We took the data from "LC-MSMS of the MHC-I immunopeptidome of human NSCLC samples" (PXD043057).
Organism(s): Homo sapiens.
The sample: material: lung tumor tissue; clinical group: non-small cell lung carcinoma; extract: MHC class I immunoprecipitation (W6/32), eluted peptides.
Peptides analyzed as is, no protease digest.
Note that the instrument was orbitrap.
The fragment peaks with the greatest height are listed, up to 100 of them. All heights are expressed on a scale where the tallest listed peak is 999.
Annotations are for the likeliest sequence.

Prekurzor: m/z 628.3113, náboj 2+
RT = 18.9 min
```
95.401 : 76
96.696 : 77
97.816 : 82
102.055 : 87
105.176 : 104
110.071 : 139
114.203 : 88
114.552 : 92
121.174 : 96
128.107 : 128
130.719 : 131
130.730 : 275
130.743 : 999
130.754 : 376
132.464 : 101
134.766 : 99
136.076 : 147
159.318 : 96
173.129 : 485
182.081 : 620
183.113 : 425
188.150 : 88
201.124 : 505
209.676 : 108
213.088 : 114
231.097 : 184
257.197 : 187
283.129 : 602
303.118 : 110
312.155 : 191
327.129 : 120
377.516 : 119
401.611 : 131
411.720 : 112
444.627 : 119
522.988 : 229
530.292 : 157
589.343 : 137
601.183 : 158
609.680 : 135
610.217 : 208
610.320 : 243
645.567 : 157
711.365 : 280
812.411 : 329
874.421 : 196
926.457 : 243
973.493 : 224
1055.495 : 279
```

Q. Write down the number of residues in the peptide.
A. Length: 12 residues.

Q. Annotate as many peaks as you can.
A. y1 +Y = 182.08, y2 +T = 283.13, y6 = 610.32, y7 +T = 711.37, y8 +T = 812.41, y9 +N = 926.46, y10 +E = 1055.50, b2 +VT = 201.12, b10 = 973.49, b2-H2O = 183.11, b3-H2O = 312.16, a2 = 173.13, TE-H2O internal = 213.09, TE internal = 231.10, immonium E = 102.06, immonium Y = 136.08

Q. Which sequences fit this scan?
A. VTENTTGKAATY
Conf.: 99%

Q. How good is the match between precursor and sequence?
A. Computed m/z 628.3119, giving -0.9 ppm error.